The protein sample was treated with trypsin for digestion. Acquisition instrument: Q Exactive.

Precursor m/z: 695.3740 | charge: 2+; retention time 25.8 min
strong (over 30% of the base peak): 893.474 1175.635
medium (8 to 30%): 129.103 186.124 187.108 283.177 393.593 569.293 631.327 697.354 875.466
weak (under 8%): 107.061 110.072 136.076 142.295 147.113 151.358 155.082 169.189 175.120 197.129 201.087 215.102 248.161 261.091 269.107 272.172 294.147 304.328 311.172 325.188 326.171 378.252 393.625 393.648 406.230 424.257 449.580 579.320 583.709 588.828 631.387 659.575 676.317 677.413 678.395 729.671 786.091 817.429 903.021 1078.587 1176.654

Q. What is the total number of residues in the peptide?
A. Its length is 13 residues.

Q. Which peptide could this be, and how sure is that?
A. DVPGKPVQYGTTK [very strong]

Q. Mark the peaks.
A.
y1-H2O	129.10
imm Y	136.08
y1	147.11
int(PG)	155.08
int(GK)	186.12
a2	187.11
int(VP)	197.13
b2	215.10
y2	248.16
int(PGK)	283.18
b3-H2O	294.15
int(PVQ)	325.19
y4	406.23
y5	569.29
y11-H2O^2	579.32
y6	697.35
y8-H2O	875.47
y8	893.47
y10	1078.59
y11	1175.64